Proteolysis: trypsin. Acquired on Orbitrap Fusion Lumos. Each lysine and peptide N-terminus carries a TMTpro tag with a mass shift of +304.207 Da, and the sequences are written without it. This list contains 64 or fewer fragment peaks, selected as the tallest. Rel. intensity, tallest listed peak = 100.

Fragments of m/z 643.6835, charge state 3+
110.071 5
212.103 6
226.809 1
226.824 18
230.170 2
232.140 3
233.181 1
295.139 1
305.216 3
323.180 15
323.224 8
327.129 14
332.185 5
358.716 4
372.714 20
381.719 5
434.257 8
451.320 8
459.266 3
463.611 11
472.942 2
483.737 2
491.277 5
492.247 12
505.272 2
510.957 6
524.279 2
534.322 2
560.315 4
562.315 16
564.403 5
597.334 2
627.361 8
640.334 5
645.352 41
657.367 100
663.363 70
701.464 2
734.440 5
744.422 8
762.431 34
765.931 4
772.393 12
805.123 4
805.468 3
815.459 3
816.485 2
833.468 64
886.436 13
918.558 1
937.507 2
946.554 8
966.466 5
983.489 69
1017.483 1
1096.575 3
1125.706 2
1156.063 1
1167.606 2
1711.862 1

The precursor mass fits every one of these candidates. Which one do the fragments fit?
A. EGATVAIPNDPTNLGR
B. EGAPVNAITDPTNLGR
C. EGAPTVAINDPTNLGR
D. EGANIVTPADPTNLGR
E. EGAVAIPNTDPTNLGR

Best fit: A

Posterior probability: 99%
Fragment annotation:
int. PN: 212.10
y2: 232.14
whole tag: 305.22
int. PND: 327.13
b1: 434.26
y4: 459.27
y9-NH3++: 483.74
b2: 491.28
y9++: 492.25
a3: 534.32
y5: 560.32
b3: 562.32
y6-NH3: 640.33
b4-H2O: 645.35
y6: 657.37
b4: 663.36
a5: 734.44
b5-H2O: 744.42
b5: 762.43
y7: 772.39
a6: 805.47
b6-H2O: 815.46
b6: 833.47
y8: 886.44
a7: 918.56
b7: 946.55
y9-NH3: 966.47
y9: 983.49
y10: 1096.58
y11: 1167.61